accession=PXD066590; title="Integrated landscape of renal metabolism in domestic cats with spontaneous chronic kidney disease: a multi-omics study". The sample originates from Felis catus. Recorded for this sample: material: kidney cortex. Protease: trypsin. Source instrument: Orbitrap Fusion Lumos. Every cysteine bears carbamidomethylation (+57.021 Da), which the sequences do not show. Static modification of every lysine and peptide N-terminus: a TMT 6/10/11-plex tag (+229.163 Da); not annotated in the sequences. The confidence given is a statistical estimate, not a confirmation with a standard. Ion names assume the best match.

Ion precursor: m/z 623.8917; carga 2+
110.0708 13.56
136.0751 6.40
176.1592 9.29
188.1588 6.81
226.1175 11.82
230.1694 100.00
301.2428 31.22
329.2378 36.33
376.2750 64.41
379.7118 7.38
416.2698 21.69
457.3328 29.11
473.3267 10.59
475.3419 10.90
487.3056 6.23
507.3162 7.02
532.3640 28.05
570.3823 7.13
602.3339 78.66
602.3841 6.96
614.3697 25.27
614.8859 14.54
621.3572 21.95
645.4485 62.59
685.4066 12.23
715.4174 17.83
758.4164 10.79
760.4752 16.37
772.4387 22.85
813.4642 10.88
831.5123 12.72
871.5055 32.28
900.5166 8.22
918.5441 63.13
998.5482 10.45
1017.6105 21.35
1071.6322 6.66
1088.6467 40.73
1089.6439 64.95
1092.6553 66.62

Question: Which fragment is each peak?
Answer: tag ion (230.1694), a1 (301.2428), b1 (329.2378), y1 (376.2750), b2 (416.2698), y2-H2O (457.3328), y2 (475.3419), b3 (487.3056), y3 (532.3640), b4 (602.3339), precursor-H2O++ (614.8859), y4 (645.4485), b5 (715.4174), y5 (760.4752), b6 (772.4387), y6 (831.5123), b7 (871.5055), y7 (918.5441)

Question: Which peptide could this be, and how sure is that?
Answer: VSADLGVK, probability 0.99

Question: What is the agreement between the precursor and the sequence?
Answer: Theory gives m/z 623.8922; the error is then -0.8 ppm.